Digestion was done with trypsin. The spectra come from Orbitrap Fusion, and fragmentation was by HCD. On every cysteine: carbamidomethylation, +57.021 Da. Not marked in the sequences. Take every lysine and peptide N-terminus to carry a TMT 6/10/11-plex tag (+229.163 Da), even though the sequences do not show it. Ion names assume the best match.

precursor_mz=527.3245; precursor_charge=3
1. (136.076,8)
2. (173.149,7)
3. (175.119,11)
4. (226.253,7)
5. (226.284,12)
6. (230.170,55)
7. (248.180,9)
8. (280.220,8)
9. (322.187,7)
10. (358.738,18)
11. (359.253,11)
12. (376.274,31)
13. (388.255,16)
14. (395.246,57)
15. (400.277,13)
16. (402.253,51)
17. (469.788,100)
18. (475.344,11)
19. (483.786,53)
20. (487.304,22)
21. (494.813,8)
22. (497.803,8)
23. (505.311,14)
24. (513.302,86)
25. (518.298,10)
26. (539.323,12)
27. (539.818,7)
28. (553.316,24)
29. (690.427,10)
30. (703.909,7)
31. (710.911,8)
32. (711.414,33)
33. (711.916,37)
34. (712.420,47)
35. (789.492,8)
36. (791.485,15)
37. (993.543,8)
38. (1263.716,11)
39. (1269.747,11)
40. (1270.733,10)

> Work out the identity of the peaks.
{"y1": 376.274, "y2": 475.344, "y4": 690.427, "y5": 791.485, "y7": 993.543, "b3": 789.492, "b3++": 395.246, "b6++": 553.316, "y1-NH3": 359.253, "tag ion": 230.170}

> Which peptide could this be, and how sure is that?
KSDTSQVK (0.99)

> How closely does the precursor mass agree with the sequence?
Compared with the calculated m/z (527.3256), the error amounts to -2.1 ppm.

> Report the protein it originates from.
Cation-independent mannose-6-phosphate receptor (IGF2R, P11717), residues 386 to 393.

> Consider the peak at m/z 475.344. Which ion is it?
The peak at m/z 475.344 is assigned to y2, which represents the last 2 residues (VK), charge 1+.